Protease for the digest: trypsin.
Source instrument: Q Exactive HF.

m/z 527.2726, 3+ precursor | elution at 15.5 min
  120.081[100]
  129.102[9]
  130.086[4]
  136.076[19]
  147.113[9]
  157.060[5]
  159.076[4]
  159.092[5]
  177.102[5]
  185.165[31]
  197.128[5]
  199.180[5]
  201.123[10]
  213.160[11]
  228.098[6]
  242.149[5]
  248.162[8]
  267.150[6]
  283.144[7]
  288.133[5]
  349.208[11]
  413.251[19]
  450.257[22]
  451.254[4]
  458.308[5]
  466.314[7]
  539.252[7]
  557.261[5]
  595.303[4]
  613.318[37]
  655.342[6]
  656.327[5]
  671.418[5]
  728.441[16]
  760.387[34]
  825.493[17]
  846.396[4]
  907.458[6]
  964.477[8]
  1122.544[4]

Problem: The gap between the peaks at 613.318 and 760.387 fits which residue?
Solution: Delta = 147.069; match: phenylalanine (F) (residue mass 147.068).

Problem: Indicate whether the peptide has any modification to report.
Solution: The answer is no.

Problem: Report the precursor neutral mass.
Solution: The value is 1578.796 Da, the product of (m/z − 1.00728) and 3.

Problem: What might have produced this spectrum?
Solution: {"LVSSAGTGFFYTTTK": "99%"}

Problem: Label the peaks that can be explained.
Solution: {"120.081": "immonium F", "613.318": "y5", "760.387": "y6", "185.165": "a2", "450.257": "y4", "136.076": "immonium Y", "349.208": "y3", "213.160": "b2", "129.102": "y1-H2O", "147.113": "y1", "964.477": "y8", "248.162": "y2", "907.458": "y7", "655.342": "b8-H2O", "1122.544": "y10", "130.086": "y1-NH3", "159.076": "internal-SA", "595.303": "y5-H2O"}

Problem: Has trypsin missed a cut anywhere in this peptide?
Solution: Zero missed sites.

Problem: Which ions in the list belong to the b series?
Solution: b2.

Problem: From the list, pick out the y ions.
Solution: y1, y2, y3, y4, y5, y6, y7, y8 and y10.